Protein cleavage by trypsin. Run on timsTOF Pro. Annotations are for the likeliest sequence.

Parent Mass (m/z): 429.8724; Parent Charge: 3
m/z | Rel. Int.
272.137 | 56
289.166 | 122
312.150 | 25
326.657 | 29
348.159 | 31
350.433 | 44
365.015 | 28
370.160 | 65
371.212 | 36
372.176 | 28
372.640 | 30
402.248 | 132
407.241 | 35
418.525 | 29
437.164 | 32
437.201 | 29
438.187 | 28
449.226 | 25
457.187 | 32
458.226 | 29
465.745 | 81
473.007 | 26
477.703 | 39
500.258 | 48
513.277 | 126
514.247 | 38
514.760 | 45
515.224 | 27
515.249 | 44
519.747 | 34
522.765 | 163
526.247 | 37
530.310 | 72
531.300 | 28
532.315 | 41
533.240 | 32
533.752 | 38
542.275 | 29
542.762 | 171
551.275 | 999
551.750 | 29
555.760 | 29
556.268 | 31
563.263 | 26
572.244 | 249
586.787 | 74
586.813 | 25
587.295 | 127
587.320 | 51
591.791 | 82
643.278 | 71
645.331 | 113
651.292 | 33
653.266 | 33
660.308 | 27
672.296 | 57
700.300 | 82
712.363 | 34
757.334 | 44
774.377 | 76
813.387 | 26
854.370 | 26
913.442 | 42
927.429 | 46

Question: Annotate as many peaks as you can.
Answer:
289.17 y2 +NR
402.25 y3 +I
530.31 y4 +Q
645.33 y5 +D
774.38 y6 +E
465.75 y7^2 +R
522.77 y8^2 +N
551.28 y9^2 +G
586.79 y10^2 +A
514.25 b5
643.28 b6 +E
272.14 y2-17
513.28 y4-17
757.33 y6-17
913.44 y7-17
542.28 y9-18^2
542.76 y9-17^2
515.22 int. NRED

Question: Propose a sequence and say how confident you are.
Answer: DAGNREDQINR, 99%

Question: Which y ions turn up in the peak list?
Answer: y2, y3, y4, y5, y6, y7, y8, y9 and y10.

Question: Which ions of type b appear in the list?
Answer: b5 and b6.

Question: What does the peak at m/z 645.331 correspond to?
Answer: m/z 645.331 is y5: the last 5 residues (DQINR), charge 1+.

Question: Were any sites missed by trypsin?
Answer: Missed cleavage count: 1; located after R5.